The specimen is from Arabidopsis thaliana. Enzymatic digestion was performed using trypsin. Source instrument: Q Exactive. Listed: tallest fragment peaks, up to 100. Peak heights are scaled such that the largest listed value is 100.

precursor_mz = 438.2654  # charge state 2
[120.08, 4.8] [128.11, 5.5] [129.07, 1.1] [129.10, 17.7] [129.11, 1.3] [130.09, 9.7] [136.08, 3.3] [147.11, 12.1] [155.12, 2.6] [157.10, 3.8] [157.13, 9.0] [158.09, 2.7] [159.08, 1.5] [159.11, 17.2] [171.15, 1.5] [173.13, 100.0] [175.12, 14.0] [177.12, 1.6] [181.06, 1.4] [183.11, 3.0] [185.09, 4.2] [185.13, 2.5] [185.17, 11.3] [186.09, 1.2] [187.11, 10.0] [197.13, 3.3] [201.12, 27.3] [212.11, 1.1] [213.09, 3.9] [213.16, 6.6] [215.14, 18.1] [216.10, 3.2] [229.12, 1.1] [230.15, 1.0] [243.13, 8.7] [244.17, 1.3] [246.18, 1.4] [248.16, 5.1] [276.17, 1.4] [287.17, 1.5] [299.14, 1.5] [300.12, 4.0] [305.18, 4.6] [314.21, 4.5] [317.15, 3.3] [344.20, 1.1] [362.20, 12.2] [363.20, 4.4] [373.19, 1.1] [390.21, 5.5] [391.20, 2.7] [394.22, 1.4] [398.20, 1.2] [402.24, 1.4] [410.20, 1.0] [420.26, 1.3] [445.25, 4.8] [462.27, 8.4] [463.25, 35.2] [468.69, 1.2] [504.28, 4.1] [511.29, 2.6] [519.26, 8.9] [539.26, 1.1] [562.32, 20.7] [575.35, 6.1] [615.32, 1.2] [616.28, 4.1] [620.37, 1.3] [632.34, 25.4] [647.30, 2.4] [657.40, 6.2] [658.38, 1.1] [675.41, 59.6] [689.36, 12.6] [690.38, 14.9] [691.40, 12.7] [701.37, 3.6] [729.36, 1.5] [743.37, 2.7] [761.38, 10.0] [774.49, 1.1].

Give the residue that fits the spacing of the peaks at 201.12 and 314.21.
Gap: 113.09 | Match: leucine or isoleucine (L/I) | Residue mass: 113.08

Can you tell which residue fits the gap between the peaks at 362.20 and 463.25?
Observed difference: 101.05. Matching residue: threonine (T). Residue mass: 101.05.

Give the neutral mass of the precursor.
Computed: 874.516 Da. Method: (m/z − 1.00728) × 2.

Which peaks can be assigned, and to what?
147.11	y1
248.16	y2
305.18	y3
362.20	y4
463.25	y5
562.32	y6
675.41	y7
201.12	b2
314.21	b3
129.10	y1-H2O
130.09	y1-NH3
230.15	y2-H2O
287.17	y3-H2O
344.20	y4-H2O
445.25	y5-H2O
657.40	y7-H2O
658.38	y7-NH3
183.11	b2-H2O
173.13	a2
159.08	int(TG)
185.17	int(VL-CO)
213.16	int(VL)
216.10	int(TGG)
317.15	int(TGGT)

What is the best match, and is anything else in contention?
- TVLVTGGTK	99%

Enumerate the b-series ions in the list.
b2 and b3.

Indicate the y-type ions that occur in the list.
y1, y2, y3, y4, y5, y6 and y7.